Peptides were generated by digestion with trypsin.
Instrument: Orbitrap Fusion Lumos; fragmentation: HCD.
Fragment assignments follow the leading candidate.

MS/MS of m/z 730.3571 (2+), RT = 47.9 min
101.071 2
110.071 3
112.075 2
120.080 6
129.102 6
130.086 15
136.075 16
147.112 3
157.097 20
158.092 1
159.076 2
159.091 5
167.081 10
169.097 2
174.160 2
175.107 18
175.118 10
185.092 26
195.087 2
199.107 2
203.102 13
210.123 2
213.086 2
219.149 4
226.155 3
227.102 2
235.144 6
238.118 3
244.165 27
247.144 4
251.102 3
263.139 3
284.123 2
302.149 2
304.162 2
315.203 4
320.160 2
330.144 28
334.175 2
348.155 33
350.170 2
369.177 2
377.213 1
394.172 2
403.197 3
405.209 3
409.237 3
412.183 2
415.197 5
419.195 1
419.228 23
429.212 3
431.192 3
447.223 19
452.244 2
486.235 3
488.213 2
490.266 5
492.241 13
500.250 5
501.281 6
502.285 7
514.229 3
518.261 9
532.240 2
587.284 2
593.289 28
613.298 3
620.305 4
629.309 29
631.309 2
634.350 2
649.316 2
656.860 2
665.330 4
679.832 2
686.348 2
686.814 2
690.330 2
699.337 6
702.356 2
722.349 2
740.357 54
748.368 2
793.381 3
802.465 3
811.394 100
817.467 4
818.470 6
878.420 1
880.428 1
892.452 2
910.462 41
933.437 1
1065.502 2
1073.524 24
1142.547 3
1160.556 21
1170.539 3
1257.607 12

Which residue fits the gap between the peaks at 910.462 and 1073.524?
The two peaks differ by 163.062; this matches tyrosine (Y), residue mass 163.063.

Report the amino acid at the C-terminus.
Arginine, written R.

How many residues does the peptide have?
Number of residues: 13.

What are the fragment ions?
y1 +R at 175.118, y2 +E at 304.162, y3 +T at 405.209, y4 +S at 492.241, y5 +T at 593.289, y6 +F at 740.357, y7 +A at 811.394, y8 +V at 910.462, y9 +Y at 1073.524, y10 +S at 1160.556, y11 +P at 1257.607, y11++ at 629.309, y12++ +T at 679.832, b2 +TT at 203.102, b6 at 649.316, y1-NH3 at 158.092, y6-H2O at 722.349, y7-H2O at 793.381, y8-H2O at 892.452, y8-NH3++ at 447.223, y10-H2O at 1142.547, y11-H2O++ at 620.305, b2-H2O at 185.092, b4-H2O at 369.177, b5-H2O at 532.240, b6-H2O at 631.309, a2 at 175.107, internal TP at 199.107, internal YV-CO at 235.144, internal SY at 251.102, internal YV at 263.139, internal AFT-H2O at 302.149, internal AFT at 320.160, internal PSY-H2O at 330.144, internal YVA at 334.175, internal PSY at 348.155, internal SYV at 350.170, internal VAFT at 419.228, internal PSYVA at 518.261, internal PSYVAF at 665.330, imm. F at 120.080, imm. Y at 136.075

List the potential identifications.
#1 TTPSYVAFTSTER (0.99)

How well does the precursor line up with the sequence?
The error is +0.4 ppm relative to the theoretical m/z of 730.3568.

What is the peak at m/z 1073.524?
m/z 1073.524 is assigned as y9, that is, the last 9 residues (YVAFTSTER), charge 1+.

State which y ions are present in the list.
y1, y2, y3, y4, y5, y6, y7, y8, y9, y10, y11 and y12.

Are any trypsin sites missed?
No site was missed.